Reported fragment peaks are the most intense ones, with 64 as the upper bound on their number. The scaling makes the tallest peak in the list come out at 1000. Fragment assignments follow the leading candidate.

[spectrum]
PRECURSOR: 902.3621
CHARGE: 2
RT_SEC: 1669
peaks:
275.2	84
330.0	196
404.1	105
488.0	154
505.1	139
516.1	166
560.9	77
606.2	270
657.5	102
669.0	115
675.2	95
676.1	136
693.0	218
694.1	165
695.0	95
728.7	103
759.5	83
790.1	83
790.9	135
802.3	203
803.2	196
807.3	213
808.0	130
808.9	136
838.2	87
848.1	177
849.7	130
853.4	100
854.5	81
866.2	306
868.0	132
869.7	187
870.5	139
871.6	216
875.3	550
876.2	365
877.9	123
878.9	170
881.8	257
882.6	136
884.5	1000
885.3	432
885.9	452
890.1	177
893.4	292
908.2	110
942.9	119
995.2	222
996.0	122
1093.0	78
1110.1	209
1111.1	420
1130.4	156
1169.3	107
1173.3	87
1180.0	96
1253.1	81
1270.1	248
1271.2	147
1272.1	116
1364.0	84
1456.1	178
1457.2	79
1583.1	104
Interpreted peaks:
- b9, 1111.1
- prec-18^2, 893.4
- y6, 606.2
- y12, 1270.1
- y10, 995.2
- y7, 693.0
- y8, 807.3
- y11, 1110.1
- y14^2, 802.3
- b3-18, 330.0
- y13, 1456.1
- y9-18, 890.1
- b4-18, 516.1
- y5-17, 488.0
- y12 iso1, 1271.2
- y5, 505.1
- y7-17 or b5-18, 676.1
- b6, 808.9
- b6-18, 790.9
- a7, 868.0
- b7-18, 877.9
- y10 iso1, 996.0
- y9, 908.2
- y4 or y8^2, 404.1
- y13^2, 728.7
- b10-18, 1180.0
- y8-17, 790.1
- y12-17, 1253.1
- y13 iso1, 1457.2
Shortlist: {"EAM(ox)WC(cam)DSTNSTTEAGK": 0.99}
Modifications: oxidation on M3 and carbamidomethylation on C5 | Error: +0.5 ppm | Cleavages seen: 10 of 15 | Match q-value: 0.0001 | Precursor neutral mass: 1802.710 Da

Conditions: The protease used was trypsin. Fragmentation was done with CID. The fragment scans are low resolution (about ±0.5 m/z).